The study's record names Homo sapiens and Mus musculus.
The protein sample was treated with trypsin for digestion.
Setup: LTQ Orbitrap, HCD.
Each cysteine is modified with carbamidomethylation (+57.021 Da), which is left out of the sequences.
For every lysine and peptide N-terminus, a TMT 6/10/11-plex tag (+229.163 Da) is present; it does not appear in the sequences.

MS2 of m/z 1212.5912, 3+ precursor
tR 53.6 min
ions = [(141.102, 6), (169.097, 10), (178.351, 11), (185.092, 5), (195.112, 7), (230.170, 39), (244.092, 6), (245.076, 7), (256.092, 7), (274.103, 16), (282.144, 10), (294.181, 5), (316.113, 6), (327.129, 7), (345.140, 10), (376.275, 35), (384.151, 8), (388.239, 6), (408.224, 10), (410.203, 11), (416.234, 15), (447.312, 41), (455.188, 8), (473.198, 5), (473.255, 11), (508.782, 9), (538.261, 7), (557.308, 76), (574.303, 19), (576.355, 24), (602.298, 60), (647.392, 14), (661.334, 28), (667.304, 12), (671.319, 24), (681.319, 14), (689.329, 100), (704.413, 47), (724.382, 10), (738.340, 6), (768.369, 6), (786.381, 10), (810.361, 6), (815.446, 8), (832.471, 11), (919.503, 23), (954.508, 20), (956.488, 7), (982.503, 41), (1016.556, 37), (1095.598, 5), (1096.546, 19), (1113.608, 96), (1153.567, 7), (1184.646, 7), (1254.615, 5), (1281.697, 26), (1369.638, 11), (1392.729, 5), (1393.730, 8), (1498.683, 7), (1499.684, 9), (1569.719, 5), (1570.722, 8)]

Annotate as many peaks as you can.
376.275: y1; 447.312: y2; 576.355: y3; 647.392: y4; 704.413: y5; 832.471: y6; 919.503: y7; 1016.556: y8; 508.782: y8++; 1113.608: y9; 557.308: y9++; 1184.646: y10; 1281.697: y11; 416.234: b2; 473.255: b3; 602.298: b4; 689.329: b5; 786.381: b6; 982.503: b8; 1096.546: b9; 1153.567: b10; 1254.615: b11; 1369.638: b12; 1498.683: b13; 1569.719: b14; 815.446: y6-NH3; 408.224: y6-NH3++; 1095.598: y9-H2O; 1392.729: y12-H2O; 671.319: b5-H2O; 768.369: b6-H2O; 388.239: a2; 574.303: a4; 661.334: a5; 954.508: a8; 141.102: int PA-CO; 169.097: int PA; 185.092: int SP; 195.112: int PP; 244.092: int GDA; 245.076: int DE; 256.092: int GES-H2O; 274.103: int GES; 282.144: int SPP; 294.181: int PPV; 316.113: int EGE; 345.140: int ATGD; 410.203: int PPSQ; 538.261: int PPSQGA; 230.170: whole tag; 1393.730: y12-H2O iso1; 1499.684: b13 iso1; 1570.722: b14 iso1

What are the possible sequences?
GEGESPPVNGTDEAAGATGDAIEPAPPSQGAEAK 0.99

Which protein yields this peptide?
MARCKS-related protein (MARCKSL1, P49006, Homo sapiens), residues 44 to 77.

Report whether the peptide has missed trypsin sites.
Missed sites: 0.

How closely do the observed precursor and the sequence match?
With a calculated m/z of 1212.5953, the error comes to -3.4 ppm.

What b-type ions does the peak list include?
b2, b3, b4, b5, b6, b8, b9, b10, b11, b12, b13 and b14.